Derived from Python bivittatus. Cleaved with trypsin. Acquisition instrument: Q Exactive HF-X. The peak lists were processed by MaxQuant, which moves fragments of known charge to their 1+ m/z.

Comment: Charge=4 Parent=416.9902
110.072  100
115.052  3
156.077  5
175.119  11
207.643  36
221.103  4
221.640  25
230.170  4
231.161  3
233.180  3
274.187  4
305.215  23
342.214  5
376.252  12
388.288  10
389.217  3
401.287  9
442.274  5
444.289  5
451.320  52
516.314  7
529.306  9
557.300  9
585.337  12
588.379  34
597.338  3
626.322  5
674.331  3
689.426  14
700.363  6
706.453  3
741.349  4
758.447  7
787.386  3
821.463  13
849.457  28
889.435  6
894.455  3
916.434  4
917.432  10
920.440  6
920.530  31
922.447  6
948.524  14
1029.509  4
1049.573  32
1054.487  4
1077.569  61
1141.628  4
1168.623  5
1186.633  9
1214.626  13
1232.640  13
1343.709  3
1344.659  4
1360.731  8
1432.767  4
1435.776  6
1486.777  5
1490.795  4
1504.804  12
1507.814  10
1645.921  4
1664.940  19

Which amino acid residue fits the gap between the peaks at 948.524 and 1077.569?
The residue mass of glutamate (E) is 129.043, which matches the gap of 129.045.

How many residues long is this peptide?
Residue count: 8.

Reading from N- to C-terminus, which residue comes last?
K = lysine.

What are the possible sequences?
[TMTpro]-RVEC[Carbamidomethyl]VEHK[TMTpro] (prob. 99%)

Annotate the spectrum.
H immonium	110.072
b1++	231.161
cleaved tag	305.215
y1	451.320
y2	588.379
b3	689.426
a4	821.463
b4	849.457
a5	920.530
b5	948.524
a6	1049.573
b6	1077.569
a7	1186.633
b7	1214.626
p	1664.940

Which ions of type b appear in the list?
b1, b3, b4, b5, b6 and b7.

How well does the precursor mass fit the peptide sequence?
The calculated m/z equals 416.9904; accordingly, the error equals -0.5 ppm.